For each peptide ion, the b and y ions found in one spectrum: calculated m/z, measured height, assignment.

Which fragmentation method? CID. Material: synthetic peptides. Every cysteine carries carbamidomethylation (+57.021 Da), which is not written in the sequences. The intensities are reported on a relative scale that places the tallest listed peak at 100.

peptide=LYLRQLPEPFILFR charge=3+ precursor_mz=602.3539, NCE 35
175.119 2 (y1)
218.139 1 (y3^2)
277.155 6 (b2)
322.187 7 (y2)
348.216 1 (y5^2)
390.239 6 (b3)
394.245 16 (b6^2)
396.742 100 (y6^2)
435.271 15 (y3)
442.771 14 (b7^2)
461.263 1 (y7^2)
507.293 73 (b8^2)
509.790 27 (y8^2)
546.340 11 (b4)
548.355 29 (y4)
555.819 20 (b9^2)
566.332 11 (y9^2)
629.353 10 (b10^2)
630.361 4 (y10^2)
674.398 8 (b5)
685.895 12 (b11^2)
695.424 13 (y5)
708.411 12 (y11^2)
742.437 6 (b12^2)
764.954 45 (y12^2)
787.482 42 (b6)
792.477 62 (y6)
815.971 6 (b13^2)
846.485 6 (y13^2)
884.535 2 (b7)
921.519 6 (y7)
1013.578 37 (b8)
1018.572 21 (y8)
1257.699 1 (b10)
1259.715 1 (y10)
1415.816 1 (y11)

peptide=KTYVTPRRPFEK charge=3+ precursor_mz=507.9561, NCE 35
147.113 1 (y1)
197.110 1 (b3^2)
212.116 3 (y3^2)
230.150 7 (b2)
276.155 1 (y2)
297.168 1 (b5^2)
393.213 1 (b3)
416.743 2 (y6^2)
423.224 1 (y3)
423.745 1 (b7^2)
465.269 100 (y7^2)
492.282 3 (b4)
515.793 3 (y8^2)
520.277 3 (y4)
550.322 1 (b9^2)
565.327 12 (y9^2)
593.329 1 (b5)
676.378 7 (y5)
688.378 33 (b11^2)
832.479 1 (y6)
846.483 1 (b7)
929.532 1 (y7)
1002.584 1 (b8)
1099.637 1 (b9)
1129.648 1 (y9)

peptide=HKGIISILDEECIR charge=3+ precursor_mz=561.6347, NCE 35
162.095 1 (b3^2)
175.119 6 (y1)
224.620 1 (y3^2)
266.161 1 (b2)
275.179 2 (b5^2)
288.203 6 (y2)
289.142 3 (y4^2)
318.695 2 (b6^2)
323.183 1 (b3)
353.663 3 (y5^2)
375.237 22 (b7^2)
411.177 6 (y6^2)
431.779 38 (b8^2)
436.267 6 (b4)
448.234 23 (y3)
467.719 29 (y7^2)
489.293 42 (b9^2)
524.261 8 (y8^2)
549.351 30 (b5)
553.814 25 (b10^2)
567.777 2 (y9^2)
577.276 32 (y4)
618.335 23 (b11^2)
624.319 4 (y10^2)
636.383 12 (b6)
698.350 9 (b12^2)
706.319 35 (y5)
709.371 4 (y12^2)
749.467 35 (b7)
754.893 34 (b13^2)
773.419 1 (y13^2)
821.346 100 (y6)
862.551 8 (b8)
934.430 32 (y7)
977.578 3 (b9)
1047.514 1 (y8)
1106.620 1 (b10)
1134.546 1 (y9)
1235.663 1 (b11)
1360.714 1 (y11)

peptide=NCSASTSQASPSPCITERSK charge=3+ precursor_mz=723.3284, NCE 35
234.145 1 (y2)
260.148 1 (y4^2)
275.081 9 (b2)
362.113 3 (b3)
367.214 1 (y6^2)
390.246 2 (y3)
433.150 3 (b4)
447.229 1 (y7^2)
495.755 5 (y8^2)
519.289 2 (y4)
520.182 2 (b5)
539.271 2 (y9^2)
587.798 11 (y10^2)
620.336 4 (y5)
621.230 1 (b6)
631.314 14 (y11^2)
666.832 8 (y12^2)
708.262 2 (b7)
730.862 2 (y13^2)
733.420 1 (y6)
774.378 20 (y14^2)
824.902 20 (y15^2)
836.320 1 (b8)
868.418 53 (y16^2)
893.451 1 (y7)
903.936 44 (y17^2)
907.357 2 (b9)
947.452 100 (y18^2)
967.920 1 (b18^2)
990.504 3 (y8)
994.389 1 (b10)
1011.436 1 (b19^2)
1027.468 2 (y19^2)
1077.536 1 (y9)
1091.442 1 (b11)
1174.589 1 (y10)
1178.474 1 (b12)
1261.620 1 (y11)
1275.527 1 (b13)
1332.658 1 (y12)
1648.796 1 (y15)

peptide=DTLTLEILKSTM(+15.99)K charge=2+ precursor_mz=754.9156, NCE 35
217.082 1 (b2)
294.148 1 (y2)
330.166 1 (b3)
362.207 1 (y6^2)
395.196 3 (y3)
431.214 2 (b4)
482.228 11 (y4)
483.270 2 (y8^2)
514.305 1 (b9^2)
539.812 2 (y9^2)
544.298 1 (b5)
557.821 1 (b10^2)
590.336 4 (y10^2)
608.345 1 (b11^2)
610.323 8 (y5)
646.878 3 (y11^2)
673.340 4 (b6)
681.863 1 (b12^2)
697.402 8 (y12^2)
723.407 100 (y6)
786.424 5 (b7)
836.491 8 (y7)
899.508 4 (b8)
965.534 12 (y8)
1027.603 1 (b9)
1078.618 7 (y9)
1114.635 2 (b10)
1179.665 4 (y10)
1215.683 1 (b11)
1292.749 1 (y11)
1362.719 2 (b12)

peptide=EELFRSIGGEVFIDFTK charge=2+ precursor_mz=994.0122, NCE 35
372.177 2 (b3)
395.229 42 (y3)
495.256 2 (b9^2)
510.256 35 (y4)
519.245 1 (b4)
528.274 1 (y9^2)
559.777 2 (b10^2)
609.312 4 (b11^2)
613.327 1 (y11^2)
623.340 20 (y5)
675.346 15 (b5)
682.846 3 (b12^2)
734.893 5 (y13^2)
739.388 2 (b13^2)
762.378 8 (b6)
770.408 36 (y6)
796.901 3 (b14^2)
864.970 35 (y15^2)
869.477 25 (y7)
870.436 12 (b15^2)
875.462 27 (b7)
920.959 10 (b16^2)
932.484 18 (b8)
989.505 1 (b9)
998.519 2 (y8)
1055.541 11 (y9)
1112.562 31 (y10)
1118.548 58 (b10)
1217.616 68 (b11)
1225.646 8 (y11)
1312.678 18 (y12)
1364.684 45 (b12)
1468.779 3 (y13)
1477.769 58 (b13)
1592.796 100 (b14)
1615.848 2 (y14)
1728.932 1 (y15)
1739.864 27 (b15)
1840.912 13 (b16)
1857.974 1 (y16)

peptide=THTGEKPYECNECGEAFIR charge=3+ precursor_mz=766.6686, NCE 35
218.139 1 (y3^2)
239.114 15 (b2)
288.203 5 (y2)
318.179 2 (y5^2)
327.664 2 (b6^2)
340.162 4 (b3)
376.190 2 (b7^2)
397.183 2 (b4)
426.705 8 (y7^2)
435.271 11 (y3)
491.227 4 (y8^2)
506.309 21 (y4)
522.243 4 (b9^2)
526.226 7 (b5)
548.248 6 (y9^2)
602.259 17 (b10^2)
628.263 10 (y10^2)
635.351 14 (y5)
654.321 12 (b6)
659.280 13 (b11^2)
692.373 38 (y6)
692.785 38 (y11^2)
751.373 33 (b7)
803.817 7 (b13^2)
822.843 25 (y13^2)
852.403 35 (y7)
886.890 7 (y14^2)
896.849 8 (b15^2)
914.437 7 (b8)
951.411 5 (y15^2)
979.922 100 (y16^2)
981.446 41 (y8)
1005.901 7 (b17^2)
1043.479 10 (b9)
1062.443 11 (b18^2)
1095.489 9 (y9)
1098.975 1 (y18^2)
1203.510 3 (b10)
1255.519 6 (y10)
1317.553 1 (b11)
1384.562 1 (y11)
1446.595 1 (b12)
1547.625 1 (y12)
1644.678 2 (y13)

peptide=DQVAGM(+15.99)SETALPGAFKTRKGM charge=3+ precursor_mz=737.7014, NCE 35
244.093 8 (b2)
335.175 1 (y3)
343.161 8 (b3)
414.198 4 (b4)
434.247 1 (y7^2)
471.220 1 (b5)
491.276 1 (y4)
498.276 1 (y9^2)
546.803 1 (y10^2)
592.324 1 (y5)
603.345 18 (y11^2)
618.255 2 (b6)
638.863 14 (y12^2)
689.387 6 (y13^2)
705.287 23 (b7)
720.419 6 (y6)
797.424 2 (y15^2)
810.390 1 (b16^2)
834.330 1 (b8)
867.487 3 (y7)
870.942 16 (y16^2)
899.453 74 (y17^2)
934.971 100 (y18^2)
935.378 100 (b9)
938.524 2 (y8)
938.965 2 (b18^2)
984.506 63 (y19^2)
995.545 1 (y9)
1003.012 1 (b19^2)
1006.415 3 (b10)
1031.523 7 (b20^2)
1048.535 2 (y20^2)
1092.598 1 (y10)
1119.499 1 (b11)
1205.682 3 (y11)
1216.551 1 (b12)
1273.573 1 (b13)
1276.719 1 (y12)

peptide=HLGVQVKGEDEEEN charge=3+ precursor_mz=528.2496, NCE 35
204.124 1 (b4^2)
251.150 1 (b2)
262.103 3 (y2)
268.153 1 (b5^2)
308.172 1 (b3)
317.687 1 (b6^2)
381.735 7 (b7^2)
391.146 1 (y3)
407.240 1 (b4)
410.245 1 (b8^2)
474.767 8 (b9^2)
475.191 5 (y8^2)
520.189 2 (y4)
532.280 2 (b10^2)
535.299 1 (b5)
596.801 12 (b11^2)
634.367 5 (b6)
635.216 3 (y5)
638.289 1 (y11^2)
661.323 30 (b12^2)
723.341 1 (y13^2)
725.844 100 (b13^2)
762.462 1 (b7)
764.258 1 (y6)
819.484 1 (b8)
821.280 2 (y7)
948.526 1 (b9)
949.375 1 (y8)
1048.443 1 (y9)
1063.553 1 (b10)